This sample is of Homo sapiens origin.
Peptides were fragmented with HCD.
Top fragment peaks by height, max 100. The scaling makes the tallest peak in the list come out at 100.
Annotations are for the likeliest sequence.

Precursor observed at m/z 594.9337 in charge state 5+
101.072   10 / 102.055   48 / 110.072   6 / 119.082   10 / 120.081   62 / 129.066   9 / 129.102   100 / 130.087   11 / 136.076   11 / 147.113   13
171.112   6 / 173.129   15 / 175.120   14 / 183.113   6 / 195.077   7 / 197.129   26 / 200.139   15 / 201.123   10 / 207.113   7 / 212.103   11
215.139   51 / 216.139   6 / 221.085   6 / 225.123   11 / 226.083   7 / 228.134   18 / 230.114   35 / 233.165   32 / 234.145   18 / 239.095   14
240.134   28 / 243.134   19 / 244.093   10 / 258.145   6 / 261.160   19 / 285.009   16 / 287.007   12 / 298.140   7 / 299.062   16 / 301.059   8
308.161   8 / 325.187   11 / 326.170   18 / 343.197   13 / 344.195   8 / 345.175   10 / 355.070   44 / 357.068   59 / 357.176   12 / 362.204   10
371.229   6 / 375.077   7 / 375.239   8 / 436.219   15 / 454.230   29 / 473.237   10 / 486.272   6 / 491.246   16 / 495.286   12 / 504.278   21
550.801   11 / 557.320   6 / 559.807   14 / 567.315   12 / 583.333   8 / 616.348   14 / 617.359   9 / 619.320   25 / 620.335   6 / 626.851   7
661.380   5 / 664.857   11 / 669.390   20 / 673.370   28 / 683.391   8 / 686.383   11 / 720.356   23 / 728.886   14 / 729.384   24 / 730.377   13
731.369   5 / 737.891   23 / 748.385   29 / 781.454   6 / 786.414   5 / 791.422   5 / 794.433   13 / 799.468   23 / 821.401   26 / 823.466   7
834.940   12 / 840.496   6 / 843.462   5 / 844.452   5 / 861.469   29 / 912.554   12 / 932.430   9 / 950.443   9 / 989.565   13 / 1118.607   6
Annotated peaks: 101.072 is immonium Q; 102.055 is a1; 129.102 is y1-H2O; 130.087 is y1-NH3; 147.113 is y1; 215.139 is a2; 225.123 is b2-H2O; 234.145 is y2; 243.134 is b2; 325.187 is internal LTQ-H2O; 326.170 is b3-H2O; 343.197 is internal LTQ; 344.195 is y3-H2O; 345.175 is y3-NH3; 357.176 is internal LEN; 362.204 is y3; 371.229 is internal LEK; 454.230 is b4-H2O; 473.237 is y4-H2O; 491.246 is y4; 495.286 is y8++; 550.801 is y9-H2O++; 559.807 is y9++; 567.315 is b5-H2O; 583.333 is b10-H2O++; 616.348 is y10++; 626.851 is b11-H2O++; 664.857 is y11-NH3++; 673.370 is y11++; 683.391 is b12-H2O++; 728.886 is y12-H2O++; 729.384 is y12-NH3++; 730.377 is y6-H2O; 737.891 is y12++; 748.385 is y6; 794.433 is y13++; 823.466 is b7-H2O; 843.462 is y7-H2O; 861.469 is y7; 989.565 is y8; 1118.607 is y9
Candidate peptides: {"ELTQIKQKVDSLLENLEKIEKEQSK": 0.99}
Monoisotopic mass: 2969.6285 Da
Precursor mass error: +1.2 ppm
Explained intensity: 46%
Backbone bonds with an ion: 13 of 24
Stretches of unproven order: E1-L2, T3-L12, E20-K21